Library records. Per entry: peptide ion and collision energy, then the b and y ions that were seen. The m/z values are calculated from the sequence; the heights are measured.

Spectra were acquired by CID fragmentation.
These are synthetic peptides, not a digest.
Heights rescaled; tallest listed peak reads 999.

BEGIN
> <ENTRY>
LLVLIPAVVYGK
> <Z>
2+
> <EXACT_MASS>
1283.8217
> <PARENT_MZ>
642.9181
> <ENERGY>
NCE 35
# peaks
227.175=100 b2
326.244=160 b3
367.198=30 y3
439.328=260 b4
466.266=20 y4
529.834=70 y10²⁺
552.412=539 b5
565.334=20 y5
586.376=20 y11²⁺
733.424=999 y7
819.570=20 b8
846.508=300 y8
918.639=20 b9
959.592=290 y9
1058.661=280 y10
1081.702=10 b10
END

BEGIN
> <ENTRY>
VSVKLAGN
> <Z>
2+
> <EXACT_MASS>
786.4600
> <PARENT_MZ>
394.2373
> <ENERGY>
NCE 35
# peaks
133.061=50 y1
187.108=410 b2
190.082=130 y2
261.119=50 y3
286.176=20 b3
301.187=60 y6²⁺
328.211=20 b7²⁺
344.703=30 y7²⁺
374.203=60 y4
414.271=30 b4
502.298=290 y5
527.355=50 b5
598.392=260 b6
601.367=999 y6
655.414=140 b7
688.399=320 y7
END

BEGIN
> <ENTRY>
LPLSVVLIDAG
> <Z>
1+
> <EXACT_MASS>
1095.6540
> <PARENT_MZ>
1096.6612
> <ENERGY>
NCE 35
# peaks
411.260=10 b4
510.329=70 b5
587.340=20 y6
609.397=400 b6
722.481=729 b7
773.440=10 y8
835.565=709 b8
886.524=20 y9
950.592=999 b9
983.577=20 y10
1021.629=879 b10
END

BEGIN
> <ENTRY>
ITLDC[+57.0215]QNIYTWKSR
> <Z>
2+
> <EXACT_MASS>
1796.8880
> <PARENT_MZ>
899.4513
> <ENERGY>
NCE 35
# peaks
262.151=60 y2
390.246=150 y3
443.250=50 b4
534.285=10 y8²⁺
576.325=310 y4
598.315=10 y9²⁺
603.281=20 b5
677.373=529 y5
678.330=959 y10²⁺
731.339=40 b6
735.843=350 y11²⁺
792.385=819 y12²⁺
812.395=30 b13²⁺
840.436=999 y6
842.909=430 y13²⁺
845.382=110 b7
953.520=240 y7
958.466=110 b8
1067.563=420 y8
1121.530=70 b9
1195.622=230 y9
1222.577=40 b10
1355.652=240 y10
1408.657=40 b11
1470.679=140 y11
1536.752=10 b12
1583.763=50 y12
1623.784=50 b13
END

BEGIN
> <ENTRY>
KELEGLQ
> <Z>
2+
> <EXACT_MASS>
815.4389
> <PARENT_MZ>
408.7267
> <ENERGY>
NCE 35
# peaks
147.076=430 y1
258.145=20 b2
260.160=40 y2
317.182=220 y3
335.692=100 b6²⁺
371.229=180 b3
446.225=160 y4
500.271=320 b4
557.293=70 b5
559.309=60 y5
670.377=999 b6
688.351=10 y6
END

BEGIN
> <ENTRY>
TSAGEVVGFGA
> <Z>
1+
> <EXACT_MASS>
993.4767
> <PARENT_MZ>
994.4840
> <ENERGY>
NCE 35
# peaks
450.235=60 y5
545.257=80 b6
549.303=40 y6
644.325=300 b7
701.346=130 b8
735.367=30 y8
806.404=70 y9
848.415=999 b9
893.436=20 y10
905.436=260 b10
END

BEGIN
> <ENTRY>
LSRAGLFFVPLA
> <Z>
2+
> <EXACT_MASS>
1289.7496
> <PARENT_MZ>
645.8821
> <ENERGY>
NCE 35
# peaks
300.192=410 y3
399.260=50 y4
496.290=30 b9²⁺
544.816=80 b10²⁺
545.824=40 y10²⁺
546.329=30 y5
589.340=40 y11²⁺
598.367=40 b6
601.358=180 b11²⁺
745.436=30 b7
892.504=80 b8
991.572=999 b9
END

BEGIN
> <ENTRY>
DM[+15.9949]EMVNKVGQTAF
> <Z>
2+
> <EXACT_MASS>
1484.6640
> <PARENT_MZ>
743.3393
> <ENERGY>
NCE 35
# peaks
237.123=34 y2
263.070=51 b2
338.171=68 y3
375.711=34 y7²⁺
392.112=17 b3
466.230=68 y4
482.267=152 y9²⁺
523.251=186 y5
547.787=34 y10²⁺
574.757=135 b10²⁺
612.308=457 y11²⁺
622.221=474 b5
625.281=339 b11²⁺
660.800=999 b12²⁺
685.826=626 y12²⁺
736.264=102 b6
750.414=68 y7
864.359=390 b7
963.526=457 y9
1020.449=85 b9
1148.507=271 b10
1223.609=17 y11
1249.555=51 b11
END

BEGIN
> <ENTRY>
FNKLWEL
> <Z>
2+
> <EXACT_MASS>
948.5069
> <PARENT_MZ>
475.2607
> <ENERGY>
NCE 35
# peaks
261.145=110 y2
262.119=170 b2
345.192=20 b5²⁺
390.214=120 b3
401.727=50 y6²⁺
409.713=999 b6²⁺
447.224=330 y3
503.298=210 b4
560.308=80 y4
688.403=360 y5
689.377=470 b5
802.446=120 y6
818.420=849 b6
END

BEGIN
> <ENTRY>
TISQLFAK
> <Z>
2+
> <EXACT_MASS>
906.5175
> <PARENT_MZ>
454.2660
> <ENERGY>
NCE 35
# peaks
215.139=230 b2
218.150=20 y2
365.218=20 y3
478.302=10 y4
606.361=20 y5
690.382=20 b6
693.393=999 y6
761.419=10 b7
806.477=10 y7
END